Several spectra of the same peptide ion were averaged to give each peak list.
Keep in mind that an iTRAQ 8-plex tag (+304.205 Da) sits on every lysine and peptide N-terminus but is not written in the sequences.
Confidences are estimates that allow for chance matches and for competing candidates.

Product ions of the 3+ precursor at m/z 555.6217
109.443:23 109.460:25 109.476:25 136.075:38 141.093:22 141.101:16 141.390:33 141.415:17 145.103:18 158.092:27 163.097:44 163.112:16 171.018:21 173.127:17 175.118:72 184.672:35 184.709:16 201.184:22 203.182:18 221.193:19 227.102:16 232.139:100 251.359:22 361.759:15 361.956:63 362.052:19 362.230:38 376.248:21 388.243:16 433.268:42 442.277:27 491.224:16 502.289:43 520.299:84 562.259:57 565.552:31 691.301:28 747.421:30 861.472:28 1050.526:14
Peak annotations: 175.118 is y1 +R | 232.139 is y2 +G | 491.224 is y5 +GSD | 562.259 is y6 +A | 691.301 is y7 +E | 362.230 is b1 +G | 433.268 is b2 +A | 520.299 is b3 +S | 747.421 is b5 +IN | 861.472 is b6 +N | 158.092 is y1-NH3 | 502.289 is b3-H2O
Assignment: GASINNLEAGSDGR (near certain)
Molecular formula: C60[13C]7H113N22[15N]O26; Monoisotopic mass: 1663.8432 Da; From protein: Monodehydroascorbate reductase, chloroplastic/mitochondrial (MDAR5, P92947); Position in protein: 278-291; Organism: Arabidopsis thaliana; Order not shown by the fragments: I4-N5, G10-D12

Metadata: Biological source: Arabidopsis thaliana. How were the ions fragmented? By HCD.